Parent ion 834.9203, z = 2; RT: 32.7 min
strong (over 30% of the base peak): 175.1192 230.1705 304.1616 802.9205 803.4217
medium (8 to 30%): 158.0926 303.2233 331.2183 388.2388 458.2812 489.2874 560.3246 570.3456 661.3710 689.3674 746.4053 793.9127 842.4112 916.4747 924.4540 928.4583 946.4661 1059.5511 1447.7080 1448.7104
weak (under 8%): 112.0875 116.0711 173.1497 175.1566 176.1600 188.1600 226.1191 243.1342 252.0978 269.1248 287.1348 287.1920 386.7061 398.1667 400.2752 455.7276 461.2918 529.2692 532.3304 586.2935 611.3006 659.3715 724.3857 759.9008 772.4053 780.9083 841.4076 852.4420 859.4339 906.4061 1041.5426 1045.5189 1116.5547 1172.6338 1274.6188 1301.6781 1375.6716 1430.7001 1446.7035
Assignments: 175.1192 is y1 +R; 304.1616 is y2 +E; 659.3715 is y5 +ILE; 746.4053 is y6 +S; 331.2183 is b1 +(+229.16)-T; 388.2388 is b2 +G; 489.2874 is b3 +T; 560.3246 is b4 +A; 689.3674 is b5 +E; 158.0926 is y1-NH3; 287.1348 is y2-NH3; 916.4747 is y8-CH4SO; 1045.5189 is y9-CH4SO; 1116.5547 is y10-CH4SO; 1274.6188 is y12-CH4SO; 772.4053 is b6-CH4SO; 859.4339 is b7-CH4SO; 946.4661 is b8-CH4SO; 1059.5511 is b9-CH4SO; 1172.6338 is b10-CH4SO; 1301.6781 is b11-CH4SO; 303.2233 is a1; 461.2918 is a3; 532.3304 is a4; 661.3710 is a5; 802.9205 is precursor-CH4SO²⁺; 112.0875 is imm(R-NH3); 230.1705 is cleaved tag; 803.4217 is precursor-CH4SO²⁺ iso1
ID: (+229.16)-TGTAEM(+15.99)SSILEER (99%)
PTMs: a TMT 6/10/11-plex tag on the N-terminus and oxidation on M6
Formula: C65[13C]4H118N17[15N]O27S
Matched intensity: 70%
Bonds covered: 9 of 12
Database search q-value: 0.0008
Source protein: ATP synthase F(1) complex subunit alpha, mitochondrial (Atp5f1a, Q03265)
Location: 46-58
Neutral mass: 1667.826 Da

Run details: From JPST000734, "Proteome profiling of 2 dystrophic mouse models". Material from Mus musculus was analysed. Sample details: strain: C57BL/6 background; material: tibialis anterior muscle; health: mixed: healthy and Duchenne muscular dystrophy models; time: 16 weeks of age; multiplexed genotypes: wild type, mdx, mdx52 (3 mice each); fraction: IEF fraction 64. Digestion: trypsin. Spectra were acquired by HCD fragmentation; the instrument was Q Exactive.